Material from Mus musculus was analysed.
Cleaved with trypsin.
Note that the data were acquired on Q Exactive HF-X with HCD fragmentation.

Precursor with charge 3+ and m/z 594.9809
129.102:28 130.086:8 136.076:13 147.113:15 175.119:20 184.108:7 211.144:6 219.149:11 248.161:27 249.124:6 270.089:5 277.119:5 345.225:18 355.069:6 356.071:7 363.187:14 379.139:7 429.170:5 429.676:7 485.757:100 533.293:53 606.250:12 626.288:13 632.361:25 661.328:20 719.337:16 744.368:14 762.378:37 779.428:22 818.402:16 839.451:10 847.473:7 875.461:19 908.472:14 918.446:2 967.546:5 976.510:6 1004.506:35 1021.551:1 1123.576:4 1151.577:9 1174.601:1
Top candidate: LRFEDTLEFVGIDTK (near certain)
Mods: none
Taxon: Mus musculus
Stretches of unproven order: L1-D5, G11-I12
Peak labels: 533.293 = y5, 762.378 = b6, 1004.506 = b8, 129.102 = y1-H2O, 248.161 = y2, 632.361 = y6, 779.428 = y7, 661.328 = b5, 875.461 = b7, 147.113 = y1, 363.187 = y3, 744.368 = b6-H2O, 908.472 = y8, 1151.577 = b9, 130.086 = y1-NH3, 249.124 = FE-CO internal, 976.510 = a8, 277.119 = FE internal, 1123.576 = a9, 1021.551 = y9